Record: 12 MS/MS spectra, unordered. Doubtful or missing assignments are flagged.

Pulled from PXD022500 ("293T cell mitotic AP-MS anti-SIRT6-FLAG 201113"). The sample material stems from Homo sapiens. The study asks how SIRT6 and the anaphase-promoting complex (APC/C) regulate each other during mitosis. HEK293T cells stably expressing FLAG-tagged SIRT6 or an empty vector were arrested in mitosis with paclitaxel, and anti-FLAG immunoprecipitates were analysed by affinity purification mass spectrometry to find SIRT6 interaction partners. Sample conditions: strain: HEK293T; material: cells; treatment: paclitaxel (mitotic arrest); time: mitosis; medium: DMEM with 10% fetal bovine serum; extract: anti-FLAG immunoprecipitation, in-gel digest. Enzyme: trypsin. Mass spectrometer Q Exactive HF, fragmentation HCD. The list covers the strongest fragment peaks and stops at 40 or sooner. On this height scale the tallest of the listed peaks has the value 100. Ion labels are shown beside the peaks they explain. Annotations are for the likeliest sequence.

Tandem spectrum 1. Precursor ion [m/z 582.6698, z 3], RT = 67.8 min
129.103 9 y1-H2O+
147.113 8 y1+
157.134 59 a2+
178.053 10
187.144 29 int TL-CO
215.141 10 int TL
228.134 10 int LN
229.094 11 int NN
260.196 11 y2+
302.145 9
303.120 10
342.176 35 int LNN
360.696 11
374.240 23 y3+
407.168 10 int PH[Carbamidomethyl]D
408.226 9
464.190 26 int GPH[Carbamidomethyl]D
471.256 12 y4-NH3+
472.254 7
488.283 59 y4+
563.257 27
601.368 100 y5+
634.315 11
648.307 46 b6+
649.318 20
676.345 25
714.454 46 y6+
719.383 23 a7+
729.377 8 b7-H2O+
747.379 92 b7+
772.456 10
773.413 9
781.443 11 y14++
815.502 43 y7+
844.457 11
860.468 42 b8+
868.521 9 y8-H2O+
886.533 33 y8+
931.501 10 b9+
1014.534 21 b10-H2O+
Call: AIGPH[Carbamidomethyl]DVLATLLNNLK (35%); [Carbamidomethyl]-AIGPHDVLATLLNNLK (25%); AIGPHD[Carbamidomethyl]VLATLLNNLK (15%); anything else (25%)
The peaks do not settle the modification site.

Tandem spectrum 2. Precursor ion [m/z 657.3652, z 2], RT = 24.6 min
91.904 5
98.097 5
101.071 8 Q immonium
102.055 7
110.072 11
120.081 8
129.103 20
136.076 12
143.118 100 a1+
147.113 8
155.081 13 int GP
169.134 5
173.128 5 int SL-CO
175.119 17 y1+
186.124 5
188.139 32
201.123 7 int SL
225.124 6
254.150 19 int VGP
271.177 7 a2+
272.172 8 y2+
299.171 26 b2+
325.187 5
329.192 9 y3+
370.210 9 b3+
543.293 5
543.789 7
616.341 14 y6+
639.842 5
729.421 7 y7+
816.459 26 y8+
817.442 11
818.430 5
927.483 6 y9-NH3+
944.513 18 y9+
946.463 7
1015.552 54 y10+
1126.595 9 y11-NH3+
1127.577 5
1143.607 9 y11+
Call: [Carbamidomethyl]-LQAQSLSTVGPR (85%); anything else (15%)
Modified residues: carbamidomethylation on the N-terminus; Molecular formula: C55H96N18O19; Intensity explained: 68%; Organism: Homo sapiens

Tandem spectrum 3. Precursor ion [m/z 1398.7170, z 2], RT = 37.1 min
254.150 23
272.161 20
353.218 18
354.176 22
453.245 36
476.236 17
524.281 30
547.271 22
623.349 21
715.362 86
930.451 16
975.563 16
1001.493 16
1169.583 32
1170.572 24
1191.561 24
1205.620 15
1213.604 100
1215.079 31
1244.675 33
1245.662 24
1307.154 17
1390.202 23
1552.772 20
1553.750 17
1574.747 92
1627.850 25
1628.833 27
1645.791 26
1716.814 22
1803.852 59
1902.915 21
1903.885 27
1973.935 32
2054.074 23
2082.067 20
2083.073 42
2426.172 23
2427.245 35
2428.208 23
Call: unassigned

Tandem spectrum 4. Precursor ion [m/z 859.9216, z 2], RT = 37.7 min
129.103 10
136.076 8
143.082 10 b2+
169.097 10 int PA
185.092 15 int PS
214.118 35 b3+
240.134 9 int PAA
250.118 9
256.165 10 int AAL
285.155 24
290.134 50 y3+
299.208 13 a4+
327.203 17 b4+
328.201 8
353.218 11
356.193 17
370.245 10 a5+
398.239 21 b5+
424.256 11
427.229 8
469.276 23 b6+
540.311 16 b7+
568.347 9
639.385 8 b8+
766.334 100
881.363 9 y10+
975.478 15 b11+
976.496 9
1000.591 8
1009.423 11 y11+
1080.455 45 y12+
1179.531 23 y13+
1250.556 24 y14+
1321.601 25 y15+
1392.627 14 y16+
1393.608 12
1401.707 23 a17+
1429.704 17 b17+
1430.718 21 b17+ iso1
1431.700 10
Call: AAALAAAVAQDPAASGAPSS with a sodium ion in place of a proton (+21.982 Da) (unlocalised) (90%)
Organism: Homo sapiens

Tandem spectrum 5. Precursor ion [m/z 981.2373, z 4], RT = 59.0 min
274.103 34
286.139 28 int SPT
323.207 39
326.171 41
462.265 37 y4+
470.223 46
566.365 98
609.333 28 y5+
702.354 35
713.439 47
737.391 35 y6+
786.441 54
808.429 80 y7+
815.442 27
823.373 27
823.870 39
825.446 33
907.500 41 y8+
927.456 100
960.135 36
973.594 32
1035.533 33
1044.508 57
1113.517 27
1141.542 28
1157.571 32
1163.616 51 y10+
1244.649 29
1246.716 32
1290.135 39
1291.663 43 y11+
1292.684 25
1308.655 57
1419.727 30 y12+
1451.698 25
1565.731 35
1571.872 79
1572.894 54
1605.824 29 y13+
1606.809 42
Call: QSVNISLSGC[Carbamidomethyl]QPAPEGYSPTLQWQQQQVAQFSTVR picked at isotope +2 (85%); anything else (15%)
Modified residues: carbamidomethylation on C10; Molecular formula: C170H263N49O56S; Intensity explained: 24%; Organism: Homo sapiens

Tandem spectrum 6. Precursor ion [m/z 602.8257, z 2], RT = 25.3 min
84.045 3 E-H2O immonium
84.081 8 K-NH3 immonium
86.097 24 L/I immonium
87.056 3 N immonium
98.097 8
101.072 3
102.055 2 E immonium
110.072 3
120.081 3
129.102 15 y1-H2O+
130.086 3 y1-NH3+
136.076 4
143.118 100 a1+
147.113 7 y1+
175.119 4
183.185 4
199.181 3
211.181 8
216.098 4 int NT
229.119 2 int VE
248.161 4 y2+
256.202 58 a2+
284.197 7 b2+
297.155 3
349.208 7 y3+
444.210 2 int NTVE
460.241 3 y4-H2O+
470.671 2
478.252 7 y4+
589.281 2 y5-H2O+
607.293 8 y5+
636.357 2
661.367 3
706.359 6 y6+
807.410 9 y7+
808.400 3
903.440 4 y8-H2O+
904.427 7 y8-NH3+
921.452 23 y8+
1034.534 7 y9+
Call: [Carbamidomethyl]-LLNTVEETTK (85%); anything else (15%)
Modified residues: carbamidomethylation on the N-terminus; Molecular formula: C51H89N13O20; Intensity explained: 86%; Organism: Homo sapiens

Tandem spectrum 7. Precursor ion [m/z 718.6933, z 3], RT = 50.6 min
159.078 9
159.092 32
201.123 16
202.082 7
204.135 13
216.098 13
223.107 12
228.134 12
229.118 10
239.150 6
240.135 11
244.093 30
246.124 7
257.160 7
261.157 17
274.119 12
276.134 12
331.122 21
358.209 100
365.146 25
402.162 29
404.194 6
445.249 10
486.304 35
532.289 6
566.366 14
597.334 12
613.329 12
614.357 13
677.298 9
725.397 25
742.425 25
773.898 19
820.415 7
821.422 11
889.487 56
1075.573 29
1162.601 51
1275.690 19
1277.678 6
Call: unknown

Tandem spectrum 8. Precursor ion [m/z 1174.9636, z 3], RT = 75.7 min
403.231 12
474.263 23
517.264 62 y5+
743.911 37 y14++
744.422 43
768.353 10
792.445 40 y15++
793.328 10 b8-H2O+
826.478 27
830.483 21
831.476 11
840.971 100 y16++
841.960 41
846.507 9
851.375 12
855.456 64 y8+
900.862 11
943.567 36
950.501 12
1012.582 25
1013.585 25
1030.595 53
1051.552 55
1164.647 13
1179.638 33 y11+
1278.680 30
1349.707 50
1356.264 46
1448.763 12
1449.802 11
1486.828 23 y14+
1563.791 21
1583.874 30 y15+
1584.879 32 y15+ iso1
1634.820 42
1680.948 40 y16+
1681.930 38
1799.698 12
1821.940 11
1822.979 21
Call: DSFSATTTPPPPSQLLLSPPPPLPQVPQLPSEGK picked at isotope +2 (60%); anything else (40%)

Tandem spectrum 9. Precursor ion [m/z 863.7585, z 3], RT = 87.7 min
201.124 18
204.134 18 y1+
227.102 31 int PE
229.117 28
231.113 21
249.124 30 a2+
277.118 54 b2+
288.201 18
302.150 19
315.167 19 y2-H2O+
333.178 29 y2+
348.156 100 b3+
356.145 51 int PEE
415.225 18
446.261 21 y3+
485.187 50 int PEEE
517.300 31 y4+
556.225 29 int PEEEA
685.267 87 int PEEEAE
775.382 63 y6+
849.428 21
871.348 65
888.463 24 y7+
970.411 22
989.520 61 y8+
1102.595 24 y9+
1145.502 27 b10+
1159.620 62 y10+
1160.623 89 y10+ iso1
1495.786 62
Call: EFAIPEEEAEWVGLTLEEAIEK[Carbamidomethyl] (55%); EFAIPEEEAEWVGLTLEEAIE[Carbamidomethyl]K (20%); anything else (25%)
The peaks do not settle the modification site.

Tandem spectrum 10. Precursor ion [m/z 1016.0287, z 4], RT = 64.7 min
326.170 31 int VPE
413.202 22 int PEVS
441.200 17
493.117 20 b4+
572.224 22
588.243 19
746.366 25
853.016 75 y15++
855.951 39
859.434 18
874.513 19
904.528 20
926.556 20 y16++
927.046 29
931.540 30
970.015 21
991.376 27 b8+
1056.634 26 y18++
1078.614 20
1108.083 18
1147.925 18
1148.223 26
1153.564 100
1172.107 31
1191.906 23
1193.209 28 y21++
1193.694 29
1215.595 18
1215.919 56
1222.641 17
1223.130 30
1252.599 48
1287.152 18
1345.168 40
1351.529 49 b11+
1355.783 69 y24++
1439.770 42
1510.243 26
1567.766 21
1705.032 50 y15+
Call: DC[Carbamidomethyl]GC[Carbamidomethyl]KPC[Carbamidomethyl]IC[Carbamidomethyl]TVPEVSSVFIFPPKPK[Carbamidomethyl]DVLTITLTPK (15%); DC[Carbamidomethyl]GC[Carbamidomethyl]KPC[Carbamidomethyl]IC[Carbamidomethyl]TVPEVSSVFIFPPK[Carbamidomethyl]PKDVLTITLTPK (15%); DC[Carbamidomethyl]GC[Carbamidomethyl]KPC[Carbamidomethyl]IC[Carbamidomethyl]TVPEVSSVFIFPPKPKD[Carbamidomethyl]VLTITLTPK (5%); anything else (65%)
The peaks do not settle the modification site.

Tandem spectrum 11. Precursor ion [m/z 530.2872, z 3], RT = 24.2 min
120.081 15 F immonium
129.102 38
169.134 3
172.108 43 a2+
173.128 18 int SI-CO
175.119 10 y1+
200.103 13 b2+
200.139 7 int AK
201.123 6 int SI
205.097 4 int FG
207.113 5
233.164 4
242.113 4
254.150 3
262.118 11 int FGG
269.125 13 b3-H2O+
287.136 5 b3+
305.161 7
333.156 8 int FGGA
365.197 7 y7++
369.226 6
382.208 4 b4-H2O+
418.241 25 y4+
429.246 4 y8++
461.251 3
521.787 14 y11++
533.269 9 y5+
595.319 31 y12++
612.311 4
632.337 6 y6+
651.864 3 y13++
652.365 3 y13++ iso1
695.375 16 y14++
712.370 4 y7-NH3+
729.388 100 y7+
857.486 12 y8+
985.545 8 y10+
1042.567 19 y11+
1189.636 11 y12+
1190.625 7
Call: [Carbamidomethyl]-AASIFGGAKPVDTAAR (65%); anything else (35%)

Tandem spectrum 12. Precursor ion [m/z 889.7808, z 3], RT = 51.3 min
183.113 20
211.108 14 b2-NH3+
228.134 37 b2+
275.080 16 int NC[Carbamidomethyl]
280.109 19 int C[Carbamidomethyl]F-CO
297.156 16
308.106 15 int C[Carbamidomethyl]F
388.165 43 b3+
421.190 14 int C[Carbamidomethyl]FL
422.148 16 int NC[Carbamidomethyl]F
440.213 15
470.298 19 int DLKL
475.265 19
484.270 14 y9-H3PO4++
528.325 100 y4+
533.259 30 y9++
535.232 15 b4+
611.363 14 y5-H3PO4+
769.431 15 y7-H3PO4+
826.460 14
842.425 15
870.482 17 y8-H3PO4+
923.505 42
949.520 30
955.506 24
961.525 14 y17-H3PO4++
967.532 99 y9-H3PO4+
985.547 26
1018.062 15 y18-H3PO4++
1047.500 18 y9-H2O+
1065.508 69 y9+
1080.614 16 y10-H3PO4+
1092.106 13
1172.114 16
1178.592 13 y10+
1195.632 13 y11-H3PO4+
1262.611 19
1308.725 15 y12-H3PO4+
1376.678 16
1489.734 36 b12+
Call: LNC[Carbamidomethyl]FLEQDLKLDIPTGTT[Phospho]PQRK (98%)
Modified residues: carbamidomethylation on C3 and phosphorylation on T18; Molecular formula: C113H188N31O39PS; Intensity explained: 71%; Organism: Homo sapiens